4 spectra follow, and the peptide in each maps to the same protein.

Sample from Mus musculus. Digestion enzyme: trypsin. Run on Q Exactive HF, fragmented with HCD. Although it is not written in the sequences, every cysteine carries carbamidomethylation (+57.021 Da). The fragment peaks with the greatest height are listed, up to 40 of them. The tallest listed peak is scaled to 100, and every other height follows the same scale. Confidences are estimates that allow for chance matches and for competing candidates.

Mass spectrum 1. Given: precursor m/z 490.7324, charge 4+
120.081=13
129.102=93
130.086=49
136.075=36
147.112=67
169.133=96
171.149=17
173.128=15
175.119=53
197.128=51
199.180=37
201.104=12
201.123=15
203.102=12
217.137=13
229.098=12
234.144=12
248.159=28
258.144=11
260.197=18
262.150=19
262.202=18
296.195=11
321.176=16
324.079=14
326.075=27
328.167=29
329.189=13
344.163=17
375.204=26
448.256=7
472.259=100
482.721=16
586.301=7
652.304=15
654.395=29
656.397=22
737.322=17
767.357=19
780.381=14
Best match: MPVVTEGSQNHGHNPPMK
Posterior probability: 0.99
Explained peaks: {"y(1)-H2O": 129.102, "y(1)-NH3": 130.086, "y(1)": 147.112, "a(2)": 201.104, "b(2)": 229.098, "int PVV": 296.195, "b(3)": 328.167, "y(3)": 375.204, "y(4)": 472.259, "y(5)": 586.301, "y(12)++": 652.304, "y(14)++": 767.357, "y(7)": 780.381}

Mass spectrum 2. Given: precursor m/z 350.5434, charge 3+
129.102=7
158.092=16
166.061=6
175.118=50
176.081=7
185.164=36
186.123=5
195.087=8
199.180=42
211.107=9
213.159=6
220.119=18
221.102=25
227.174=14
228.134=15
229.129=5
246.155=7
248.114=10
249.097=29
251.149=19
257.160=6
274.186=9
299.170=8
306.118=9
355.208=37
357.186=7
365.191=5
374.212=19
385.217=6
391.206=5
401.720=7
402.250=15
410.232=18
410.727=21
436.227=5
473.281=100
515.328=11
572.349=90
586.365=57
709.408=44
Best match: LVQHGLQVR
Posterior probability: 0.99
Explained peaks: {"y(1)-NH3": 158.092, "y(1)": 175.118, "a(2)": 185.164, "int HG": 195.087, "b(2)": 213.159, "int VQ": 228.134, "y(2)-NH3": 257.160, "y(2)": 274.186, "int GLQ": 299.170, "y(6)++": 355.208, "int VQH": 365.191, "y(3)-NH3": 385.217, "y(7)-NH3++": 410.727, "int QHGL": 436.227, "y(4)": 515.328, "y(5)": 572.349, "y(6)": 709.408}

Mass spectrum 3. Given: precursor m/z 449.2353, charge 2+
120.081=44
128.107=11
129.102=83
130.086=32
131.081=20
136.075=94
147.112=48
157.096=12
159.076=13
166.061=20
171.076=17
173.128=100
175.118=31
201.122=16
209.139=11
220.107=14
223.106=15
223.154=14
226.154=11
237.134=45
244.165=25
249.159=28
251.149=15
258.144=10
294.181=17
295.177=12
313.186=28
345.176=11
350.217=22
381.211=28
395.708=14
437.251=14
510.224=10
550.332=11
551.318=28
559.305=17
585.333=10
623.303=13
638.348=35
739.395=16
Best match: ASTSGLSFK
Posterior probability: 0.99
Explained peaks: {"immonium F": 120.081, "y(1)-H2O": 129.102, "y(1)-NH3": 130.086, "a(2)": 131.081, "y(1)": 147.112, "b(2)": 159.076, "int SGL": 258.144, "y(2)": 294.181, "int SGLS": 345.176, "y(3)": 381.211, "y(5)": 551.318, "y(6)": 638.348, "y(7)": 739.395}

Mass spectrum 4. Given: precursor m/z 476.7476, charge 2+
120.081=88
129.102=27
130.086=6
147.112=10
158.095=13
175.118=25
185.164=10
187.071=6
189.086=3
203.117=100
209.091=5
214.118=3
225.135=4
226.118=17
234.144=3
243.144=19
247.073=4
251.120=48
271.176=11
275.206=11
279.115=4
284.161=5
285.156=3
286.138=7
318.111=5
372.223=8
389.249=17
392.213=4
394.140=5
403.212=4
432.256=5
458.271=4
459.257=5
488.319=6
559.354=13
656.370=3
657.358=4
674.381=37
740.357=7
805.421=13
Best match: FMDAVNKK
Posterior probability: 0.99
Explained peaks: {"immonium F": 120.081, "y(1)-H2O": 129.102, "y(1)-NH3": 130.086, "y(1)": 147.112, "int DA": 187.071, "int VN": 214.118, "int NK": 243.144, "int MD": 247.073, "a(2)": 251.120, "y(2)": 275.206, "b(2)": 279.115, "int AVN": 285.156, "int DAV": 286.138, "int MDA": 318.111, "y(3)-NH3": 372.223, "y(3)": 389.249, "b(3)": 394.140, "y(7)++": 403.212, "y(4)": 488.319, "y(5)": 559.354, "y(6)-H2O": 656.370, "y(6)-NH3": 657.358, "y(6)": 674.381, "y(7)": 805.421}

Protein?
Histone-lysine N-methyltransferase SETDB1 (Setdb1, O88974).

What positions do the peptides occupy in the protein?
FMDAVNKK (167-174), LVQHGLQVR (813-821), ASTSGLSFK (1041-1049), MPVVTEGSQNHGHNPPMK (1068-1085).

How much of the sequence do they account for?
Coverage: 44 of 1307 residues, 3%.